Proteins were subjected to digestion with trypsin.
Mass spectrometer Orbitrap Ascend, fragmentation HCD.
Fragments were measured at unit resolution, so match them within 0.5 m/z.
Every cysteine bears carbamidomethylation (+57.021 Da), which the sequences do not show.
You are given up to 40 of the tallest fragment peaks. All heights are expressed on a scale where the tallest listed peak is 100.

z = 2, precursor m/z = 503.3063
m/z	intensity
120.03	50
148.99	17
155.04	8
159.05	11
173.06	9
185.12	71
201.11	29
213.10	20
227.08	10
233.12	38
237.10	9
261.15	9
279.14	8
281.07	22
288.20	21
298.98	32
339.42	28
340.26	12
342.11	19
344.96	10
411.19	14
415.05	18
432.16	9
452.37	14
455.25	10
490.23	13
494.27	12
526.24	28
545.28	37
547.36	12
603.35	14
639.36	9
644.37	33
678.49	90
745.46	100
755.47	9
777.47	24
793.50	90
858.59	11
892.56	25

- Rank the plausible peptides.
  IVDPEIALK[+8.0142]
Probability correct: 99%

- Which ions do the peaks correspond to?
  y1	155.04
a2	185.12
b2	213.10
y3	339.42
y4	452.37
precursor-H2O++	494.27
a6	639.36
y6	678.49
y7	793.50
y8	892.56

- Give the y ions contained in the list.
  y1, y3, y4, y6, y7 and y8.

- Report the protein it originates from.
  Cleavage stimulation factor subunit 2 (CSTF2, P33240), residues 181 to 189.

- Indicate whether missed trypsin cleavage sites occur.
  Zero.

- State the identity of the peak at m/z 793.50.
  m/z 793.50: y7, the last 7 residues (DPEIALK), charge 1+.